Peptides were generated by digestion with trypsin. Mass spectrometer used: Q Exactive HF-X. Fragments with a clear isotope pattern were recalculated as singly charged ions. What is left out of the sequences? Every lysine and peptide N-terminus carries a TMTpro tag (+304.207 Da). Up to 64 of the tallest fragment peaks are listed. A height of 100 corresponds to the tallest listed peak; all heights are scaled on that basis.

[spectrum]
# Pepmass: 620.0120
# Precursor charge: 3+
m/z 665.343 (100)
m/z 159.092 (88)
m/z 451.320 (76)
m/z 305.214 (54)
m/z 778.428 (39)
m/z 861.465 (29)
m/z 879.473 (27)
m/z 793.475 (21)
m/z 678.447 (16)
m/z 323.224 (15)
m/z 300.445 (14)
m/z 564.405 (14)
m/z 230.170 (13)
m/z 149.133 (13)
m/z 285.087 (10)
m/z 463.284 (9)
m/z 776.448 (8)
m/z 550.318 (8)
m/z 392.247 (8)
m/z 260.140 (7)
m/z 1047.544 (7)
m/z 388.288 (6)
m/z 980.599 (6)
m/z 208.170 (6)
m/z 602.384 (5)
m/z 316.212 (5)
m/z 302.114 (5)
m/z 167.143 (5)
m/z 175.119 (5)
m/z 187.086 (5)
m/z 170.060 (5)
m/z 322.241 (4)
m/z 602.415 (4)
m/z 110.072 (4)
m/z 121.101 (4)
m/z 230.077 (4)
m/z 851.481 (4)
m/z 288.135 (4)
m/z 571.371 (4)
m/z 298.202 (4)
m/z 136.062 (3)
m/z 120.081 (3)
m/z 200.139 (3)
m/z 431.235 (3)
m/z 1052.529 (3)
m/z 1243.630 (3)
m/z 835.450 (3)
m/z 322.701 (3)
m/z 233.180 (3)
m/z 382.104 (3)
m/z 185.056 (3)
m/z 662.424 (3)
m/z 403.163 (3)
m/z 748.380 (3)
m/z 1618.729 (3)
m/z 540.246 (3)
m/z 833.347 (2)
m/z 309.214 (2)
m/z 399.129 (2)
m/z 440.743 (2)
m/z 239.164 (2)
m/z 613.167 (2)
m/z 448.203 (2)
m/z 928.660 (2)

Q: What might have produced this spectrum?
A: SASDLTWDNLK (prob. 99%)

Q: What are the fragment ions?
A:
159.092 imm W
230.077 int(DN)
260.140 int(TW-CO)
288.135 int(TW)
302.114 int(WD)
305.214 cleaved tag
392.247 b1
403.163 int(TWD)
451.320 y1
463.284 b2
550.318 b3
564.405 y2
665.343 b4
678.447 y3
776.448 y4-NH3
778.428 b5
793.475 y4
851.481 a6
861.465 b6-H2O
879.473 b6
1047.544 b7-H2O

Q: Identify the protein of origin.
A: Serotransferrin (TF, P02787), residues 454 to 464.